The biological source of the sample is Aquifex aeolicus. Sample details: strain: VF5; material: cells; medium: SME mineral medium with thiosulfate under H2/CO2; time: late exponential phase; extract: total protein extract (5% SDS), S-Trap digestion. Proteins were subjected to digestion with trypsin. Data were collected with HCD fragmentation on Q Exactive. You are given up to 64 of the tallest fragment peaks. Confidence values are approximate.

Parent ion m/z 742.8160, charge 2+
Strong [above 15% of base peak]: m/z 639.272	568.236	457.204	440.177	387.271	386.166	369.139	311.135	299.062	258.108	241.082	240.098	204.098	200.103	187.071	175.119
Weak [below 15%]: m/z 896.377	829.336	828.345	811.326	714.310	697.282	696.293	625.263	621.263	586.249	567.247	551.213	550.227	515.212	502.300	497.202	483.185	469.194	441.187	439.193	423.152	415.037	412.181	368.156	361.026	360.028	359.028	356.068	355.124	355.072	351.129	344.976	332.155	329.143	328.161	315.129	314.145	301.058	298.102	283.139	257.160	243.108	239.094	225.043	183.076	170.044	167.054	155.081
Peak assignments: y2 at 204.098, y3 at 332.155, b2 at 183.076, b3 at 311.135, b4 at 440.177, b5 at 568.236, b6 at 639.272, b8 at 896.377, y2-NH3 at 187.071, y3-H2O at 314.145, y3-NH3 at 315.129, y7-H2O at 828.345, y7-NH3 at 829.336, b4-NH3 at 423.152, b5-H2O at 550.227, b5-NH3 at 551.213, b6-H2O at 621.263, a2 at 155.081, a3 at 283.139, a4 at 412.181, internal AQ at 200.103, internal QE-H2O at 240.098, internal QN at 243.108, internal QE at 258.108, internal QAQ at 328.161, internal AQE at 329.143, internal QEQ-H2O at 368.156, internal QEQ at 386.166, internal AQEQ at 457.204, internal QEQE at 515.212
Call: [Gln->pyro-Glu]-QAQEQAQEQEQNA [99%]
Modifications: cyclisation to pyroglutamate on the N-terminus
Calculated monoisotopic mass: 1483.6175 Da
Matched intensity: 64%
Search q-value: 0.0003
Protein: Large ribosomal subunit protein bL19 (rplS, O67767)
Position in protein: 142-154
Taxon: Aquifex aeolicus
Precursor neutral mass: 1483.617 Da
Stretches of unproven order: Q1-A2, Q7-E8, Q9-E10, N12-A13